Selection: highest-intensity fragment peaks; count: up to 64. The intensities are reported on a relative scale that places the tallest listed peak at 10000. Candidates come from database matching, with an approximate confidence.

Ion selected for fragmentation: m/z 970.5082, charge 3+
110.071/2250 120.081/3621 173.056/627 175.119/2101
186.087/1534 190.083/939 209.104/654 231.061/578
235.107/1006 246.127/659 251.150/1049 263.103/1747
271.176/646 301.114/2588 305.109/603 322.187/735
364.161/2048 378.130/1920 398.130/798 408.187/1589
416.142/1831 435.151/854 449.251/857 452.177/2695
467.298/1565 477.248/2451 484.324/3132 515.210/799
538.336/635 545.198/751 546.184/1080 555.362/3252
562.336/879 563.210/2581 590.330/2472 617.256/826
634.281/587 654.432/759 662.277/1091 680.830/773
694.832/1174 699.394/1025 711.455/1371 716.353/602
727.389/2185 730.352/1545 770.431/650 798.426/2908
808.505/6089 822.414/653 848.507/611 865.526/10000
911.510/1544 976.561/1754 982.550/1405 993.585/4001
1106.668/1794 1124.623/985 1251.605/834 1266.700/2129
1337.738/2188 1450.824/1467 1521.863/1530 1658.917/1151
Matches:
* FDDGQVPEHLLHALAC[Carbamidomethyl]LQGPGVAPVLR, 99%
PTMs: carbamidomethylation on C16 | Molecular formula: C130H205N37O37S | Precursor mass error: +0.3 ppm | Matched intensity: 82% | Bonds covered: 19 of 26 | Measured neutral mass: 2908.503 Da | Order taken from the database: F1-D2, P7-L11, P24-L26
Annotated peaks: 110.071 imm. H, 120.081 imm. F, 173.056 int. DG, 175.119 y1, 186.087 int. GQ, 209.104 int. HA, 231.061 int. DD, 235.107 a2, 251.150 int. HL, 263.103 b2, 271.176 y2-17, 301.114 int. DGQ, 322.187 int. LHA, 364.161 int. PEH, 378.130 b3, 416.142 int. DDGQ, 435.151 b4, 467.298 y4-17, 477.248 int. PEHL, 484.324 y4, 538.336 y5-17, 545.198 b5-18, 546.184 b5-17, 555.362 y5, 563.210 b5, 590.330 int. PEHLL, 634.281 a6, 654.432 y6, 662.277 b6, 694.832 b12^2, 711.455 y7, 727.389 int. PEHLLH, 730.352 b13^2, 808.505 y8, 822.414 b15^2, 848.507 y9-17, 865.526 y9, 976.561 y10-17, 993.585 y10, 1106.668 y11, 1124.623 y21^2, 1251.605 b11, 1266.700 y12, 1337.738 y13, 1450.824 y14, 1521.863 y15, 1658.917 y16

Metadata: Sample conditions: run type: standard. Fragmentation technique: HCD. The sample consists of synthetic peptides.